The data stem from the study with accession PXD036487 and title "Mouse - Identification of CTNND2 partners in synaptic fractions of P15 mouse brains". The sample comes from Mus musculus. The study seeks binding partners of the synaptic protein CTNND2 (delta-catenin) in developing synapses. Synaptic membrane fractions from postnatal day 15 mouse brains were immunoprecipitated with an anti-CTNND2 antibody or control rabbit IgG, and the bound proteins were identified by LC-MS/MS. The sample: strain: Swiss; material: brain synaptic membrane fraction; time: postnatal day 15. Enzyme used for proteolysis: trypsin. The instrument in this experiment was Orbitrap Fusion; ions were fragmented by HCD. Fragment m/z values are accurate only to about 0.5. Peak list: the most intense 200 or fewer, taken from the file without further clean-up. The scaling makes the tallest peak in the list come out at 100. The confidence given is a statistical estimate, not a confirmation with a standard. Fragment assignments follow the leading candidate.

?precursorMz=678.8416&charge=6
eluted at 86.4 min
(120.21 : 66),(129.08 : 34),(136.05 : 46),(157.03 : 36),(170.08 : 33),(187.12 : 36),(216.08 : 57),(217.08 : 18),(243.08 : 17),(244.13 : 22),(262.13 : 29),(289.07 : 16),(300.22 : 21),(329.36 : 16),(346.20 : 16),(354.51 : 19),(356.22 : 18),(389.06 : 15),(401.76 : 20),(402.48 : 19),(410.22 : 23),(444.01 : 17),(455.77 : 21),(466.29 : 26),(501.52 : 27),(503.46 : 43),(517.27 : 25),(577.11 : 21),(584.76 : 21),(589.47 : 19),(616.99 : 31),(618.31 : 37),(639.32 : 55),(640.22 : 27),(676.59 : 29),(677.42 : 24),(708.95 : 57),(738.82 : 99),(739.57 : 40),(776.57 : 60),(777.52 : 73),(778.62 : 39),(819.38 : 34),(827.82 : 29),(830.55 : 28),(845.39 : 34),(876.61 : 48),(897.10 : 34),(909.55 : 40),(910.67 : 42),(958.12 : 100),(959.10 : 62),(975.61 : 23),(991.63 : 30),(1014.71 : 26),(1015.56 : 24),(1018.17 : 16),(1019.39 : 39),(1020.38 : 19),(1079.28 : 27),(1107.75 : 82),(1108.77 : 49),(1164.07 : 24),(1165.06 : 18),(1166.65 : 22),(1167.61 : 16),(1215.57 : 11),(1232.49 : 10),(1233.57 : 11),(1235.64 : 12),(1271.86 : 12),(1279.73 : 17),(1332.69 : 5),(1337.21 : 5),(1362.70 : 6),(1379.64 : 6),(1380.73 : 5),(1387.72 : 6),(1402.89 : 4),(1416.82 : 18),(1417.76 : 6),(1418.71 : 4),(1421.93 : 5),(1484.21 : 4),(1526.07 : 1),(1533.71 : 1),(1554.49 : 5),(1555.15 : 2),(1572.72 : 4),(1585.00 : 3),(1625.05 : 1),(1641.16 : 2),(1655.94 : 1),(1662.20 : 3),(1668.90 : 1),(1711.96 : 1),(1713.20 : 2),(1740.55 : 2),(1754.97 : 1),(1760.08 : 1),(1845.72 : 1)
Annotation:
mz,ion
262.13,y2 +SR
503.46,y4 +LQ
618.31,y5 +D
909.55,y7 +YK
1166.65,y9 +WA
1279.73,y10 +L
1416.82,y11 +H
708.95,y11²⁺
777.52,y12²⁺ +H
876.61,y14²⁺ +VV
958.12,y15²⁺ +Y
1014.71,y16²⁺ +L
1079.28,y17²⁺ +E
1107.75,y18²⁺ +G
738.82,y18³⁺
1164.07,y19²⁺ +I
776.57,y19³⁺
1271.86,y21²⁺ +SQ
897.10,y22³⁺ +F
577.11,b4
289.07,b4²⁺
346.20,b5²⁺ +N
819.38,b6 +Q
410.22,b6²⁺
1019.39,b8 +EA
1232.49,b11 +VGG
616.99,b11²⁺
1379.64,b12 +F
1662.20,b28²⁺
157.03,y1-H2O
244.13,y2-H2O
1215.57,b11-NH3
1362.70,b12-NH3
120.21,immonium F
136.05,immonium Y
1020.38,b8+i
1167.61,y9+i
1380.73,b12+i
1417.76,y11+i
Suggested sequence: YRQENQEAVGGFFSQIGELYVVHHLWAYKDLQSR - 0.99
Modified residues: none; Theoretical neutral mass: 4067.0078 Da; Mass error: -0.5 ppm; Backbone bonds with an ion: 22 of 33; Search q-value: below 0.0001; Precursor neutral mass: 4067.006 Da